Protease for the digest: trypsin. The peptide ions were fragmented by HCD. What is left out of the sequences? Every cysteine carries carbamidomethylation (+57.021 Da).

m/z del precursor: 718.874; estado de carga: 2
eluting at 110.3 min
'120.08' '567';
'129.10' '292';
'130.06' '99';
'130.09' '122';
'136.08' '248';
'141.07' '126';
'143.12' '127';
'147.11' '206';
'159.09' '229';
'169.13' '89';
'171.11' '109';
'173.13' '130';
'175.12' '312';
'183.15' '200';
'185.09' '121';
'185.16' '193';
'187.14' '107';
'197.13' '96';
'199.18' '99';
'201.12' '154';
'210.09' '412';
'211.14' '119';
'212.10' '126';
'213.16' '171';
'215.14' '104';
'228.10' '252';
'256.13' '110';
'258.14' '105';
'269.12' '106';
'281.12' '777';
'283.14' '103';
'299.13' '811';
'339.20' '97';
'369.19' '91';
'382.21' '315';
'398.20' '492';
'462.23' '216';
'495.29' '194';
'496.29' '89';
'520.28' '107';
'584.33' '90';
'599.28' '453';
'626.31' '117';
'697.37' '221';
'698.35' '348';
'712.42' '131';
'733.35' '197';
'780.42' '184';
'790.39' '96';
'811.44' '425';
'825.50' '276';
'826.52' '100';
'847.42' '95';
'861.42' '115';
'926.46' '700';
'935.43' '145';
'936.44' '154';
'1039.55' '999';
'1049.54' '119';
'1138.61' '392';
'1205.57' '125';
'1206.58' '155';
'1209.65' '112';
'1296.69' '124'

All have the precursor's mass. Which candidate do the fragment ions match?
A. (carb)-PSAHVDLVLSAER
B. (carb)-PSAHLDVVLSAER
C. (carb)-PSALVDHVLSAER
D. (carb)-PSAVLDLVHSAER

Option D, (carb)-PSAVLDLVHSAER.

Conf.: secure, 99%
What each peak is: [(141.07, "b1+"), (143.12, "internal AV-CO"), (171.11, "internal AV"), (175.12, "y1+"), (185.16, "internal VL-CO"), (210.09, "b2-H2O+"), (213.16, "internal VL"), (228.10, "b2+"), (258.14, "internal SAV"), (281.12, "b3-H2O+"), (299.13, "b3+"), (398.20, "b4+"), (462.23, "y4+"), (520.28, "y9++"), (599.28, "y5+"), (626.31, "b6+"), (698.35, "y6+"), (811.44, "y7+"), (926.46, "y8+"), (1039.55, "y9+"), (1138.61, "y10+"), (1209.65, "y11+"), (1296.69, "y12+")]